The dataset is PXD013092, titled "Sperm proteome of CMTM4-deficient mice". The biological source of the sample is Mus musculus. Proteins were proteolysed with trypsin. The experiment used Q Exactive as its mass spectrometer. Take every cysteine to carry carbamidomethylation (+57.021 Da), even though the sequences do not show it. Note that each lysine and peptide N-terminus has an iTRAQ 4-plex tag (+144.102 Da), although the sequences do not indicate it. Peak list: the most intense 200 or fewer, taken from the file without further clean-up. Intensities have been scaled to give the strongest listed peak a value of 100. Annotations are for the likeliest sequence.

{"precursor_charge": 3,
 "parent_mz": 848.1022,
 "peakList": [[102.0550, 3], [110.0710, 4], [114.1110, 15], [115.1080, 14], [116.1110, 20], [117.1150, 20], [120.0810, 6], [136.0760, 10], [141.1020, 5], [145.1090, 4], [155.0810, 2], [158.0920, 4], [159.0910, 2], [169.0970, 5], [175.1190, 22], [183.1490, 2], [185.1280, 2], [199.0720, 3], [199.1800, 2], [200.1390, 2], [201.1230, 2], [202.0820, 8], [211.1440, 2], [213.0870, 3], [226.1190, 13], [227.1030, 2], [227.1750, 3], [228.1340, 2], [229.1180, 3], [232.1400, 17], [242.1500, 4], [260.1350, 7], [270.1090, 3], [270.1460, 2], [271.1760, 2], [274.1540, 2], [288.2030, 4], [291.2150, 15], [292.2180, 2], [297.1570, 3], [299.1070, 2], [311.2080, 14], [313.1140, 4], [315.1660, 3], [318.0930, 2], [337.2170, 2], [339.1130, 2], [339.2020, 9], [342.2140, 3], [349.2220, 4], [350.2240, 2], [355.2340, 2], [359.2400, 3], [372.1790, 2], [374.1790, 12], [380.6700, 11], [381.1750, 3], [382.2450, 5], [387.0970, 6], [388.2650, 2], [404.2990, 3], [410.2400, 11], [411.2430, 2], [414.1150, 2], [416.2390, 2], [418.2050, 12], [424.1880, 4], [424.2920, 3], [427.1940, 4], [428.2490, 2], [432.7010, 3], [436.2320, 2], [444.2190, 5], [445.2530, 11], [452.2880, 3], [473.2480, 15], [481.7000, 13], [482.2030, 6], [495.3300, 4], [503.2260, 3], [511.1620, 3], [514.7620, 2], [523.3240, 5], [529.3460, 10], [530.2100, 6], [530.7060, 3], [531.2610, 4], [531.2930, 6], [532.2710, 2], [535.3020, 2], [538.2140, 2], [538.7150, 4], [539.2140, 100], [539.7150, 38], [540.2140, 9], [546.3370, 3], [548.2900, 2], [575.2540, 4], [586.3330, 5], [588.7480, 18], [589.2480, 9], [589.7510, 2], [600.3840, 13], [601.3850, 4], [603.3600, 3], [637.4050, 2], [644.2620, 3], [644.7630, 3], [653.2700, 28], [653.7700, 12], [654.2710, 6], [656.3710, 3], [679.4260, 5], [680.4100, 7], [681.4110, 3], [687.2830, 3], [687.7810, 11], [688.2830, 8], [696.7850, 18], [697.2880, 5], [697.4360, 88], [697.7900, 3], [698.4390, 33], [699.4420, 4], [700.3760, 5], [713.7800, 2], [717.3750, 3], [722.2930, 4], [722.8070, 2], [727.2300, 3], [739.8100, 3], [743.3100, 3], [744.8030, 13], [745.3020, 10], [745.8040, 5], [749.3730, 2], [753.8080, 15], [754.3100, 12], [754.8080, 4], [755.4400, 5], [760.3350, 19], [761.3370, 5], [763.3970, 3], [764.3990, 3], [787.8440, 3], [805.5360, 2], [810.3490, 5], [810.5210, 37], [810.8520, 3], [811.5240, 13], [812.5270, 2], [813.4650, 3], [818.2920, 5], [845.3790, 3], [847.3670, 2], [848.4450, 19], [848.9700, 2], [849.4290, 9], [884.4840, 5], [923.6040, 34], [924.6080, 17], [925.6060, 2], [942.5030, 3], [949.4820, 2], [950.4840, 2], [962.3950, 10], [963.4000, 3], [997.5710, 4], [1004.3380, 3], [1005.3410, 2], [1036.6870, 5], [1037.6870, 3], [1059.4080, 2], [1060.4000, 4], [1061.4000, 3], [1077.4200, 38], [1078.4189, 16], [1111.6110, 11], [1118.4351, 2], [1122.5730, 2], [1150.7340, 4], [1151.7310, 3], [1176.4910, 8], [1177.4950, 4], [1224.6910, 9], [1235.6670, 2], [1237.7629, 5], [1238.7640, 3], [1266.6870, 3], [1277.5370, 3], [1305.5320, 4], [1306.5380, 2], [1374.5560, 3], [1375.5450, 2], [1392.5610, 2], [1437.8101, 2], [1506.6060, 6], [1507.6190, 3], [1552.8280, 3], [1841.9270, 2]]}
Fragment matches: y1 175.1190 | y2 288.2030 | y3 359.2400 | y5 529.3460 | y6 600.3840 | y7 697.4360 | y7^2 349.2220 | y8 810.5210 | y9 923.6040 | y10 1036.6870 | y11 1150.7340 | y12 1237.7629 | b1 260.1350 | b2 416.2390 | b3 531.2610 | b5 760.3350 | b5^2 380.6700 | b6^2 424.1880 | b7 962.3950 | b7^2 481.7000 | b8 1077.4200 | b8^2 539.2140 | b9 1176.4910 | b9^2 588.7480 | b10 1305.5320 | b10^2 653.2700 | b11 1392.5610 | b11^2 696.7850 | b12 1506.6060 | b12^2 753.8080 | b13^2 810.3490 | y1-NH3 158.0920 | y2-NH3 271.1760 | y3-NH3 342.2140 | y7-NH3 680.4100 | b5-NH3 743.3100 | b8-H2O 1059.4080 | b8-NH3 1060.4000 | b8-H2O^2 530.2100 | b10-H2O^2 644.2620 | b11-H2O 1374.5560 | b11-H2O^2 687.7810 | b12-H2O^2 744.8030 | a1 232.1400 | a10 1277.5370 | internal-PA-CO 141.1020 | internal-PA 169.0970 | internal-LP-CO 183.1490 | internal-IA 185.1280 | internal-LL-CO 199.1800 | internal-NL-CO 200.1390 | internal-VE-CO 201.1230 | internal-SN 202.0820 | internal-LP 211.1440 | internal-PAG 226.1190 | internal-LL 227.1750 | internal-NL 228.1340 | internal-VE 229.1180 | internal-AGI 242.1500 | internal-SNL-H2O 297.1570 | internal-SNL 315.1660 | internal-DSD 318.0930 | internal-LPAG 339.2020 | internal-GIAL 355.2340 | internal-PAGIA 410.2400 | internal-SNLL 428.2490 | internal-PAGIAL 523.3240 | imm E 102.0550 | cleaved tag 145.1090 | tag reporter 114.1110 | tag reporter 115.1080 | tag reporter 116.1110 | tag reporter 117.1150 | b5^2+i 381.1750 | internal-PAGIA+i 411.2430 | b7^2+i 482.2030 | b8^2+i 539.7150 | b8^2+2i 540.2140 | b9^2+i 589.2480 | b9^2+2i 589.7510 | y6+i 601.3850 | b10-H2O^2+i 644.7630 | b10^2+i 653.7700 | b10^2+2i 654.2710 | y7-NH3+i 681.4110 | b11-H2O^2+i 688.2830 | b11^2+i 697.2880 | b11^2+2i 697.7900 | y7+i 698.4390 | y7+2i 699.4420 | b12-H2O^2+i 745.3020 | b12-H2O^2+2i 745.8040 | b12^2+i 754.3100 | b12^2+2i 754.8080 | b5+i 761.3370 | b13^2+i 810.8520 | y8+i 811.5240 | y8+2i 812.5270 | y9+i 924.6080 | y9+2i 925.6060 | b7+i 963.4000 | y10+i 1037.6870 | b8-NH3+i 1061.4000 | b8+i 1078.4189 | y11+i 1151.7310 | b9+i 1177.4950 | y12+i 1238.7640 | b10+i 1306.5380 | b12+i 1507.6190
Call: DRDNDSDDVESNLLLPAGIALR
Est. probability: 99%
Runners-up: none close
Mass error: +2.2 ppm
Explained intensity: 74%
Cleavages seen: 19 of 21
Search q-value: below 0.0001
Source protein: Myoferlin (Myof, Q69ZN7)
Observed mass: 2541.285 Da
Stretches of unproven order: N4-D5, G18-I19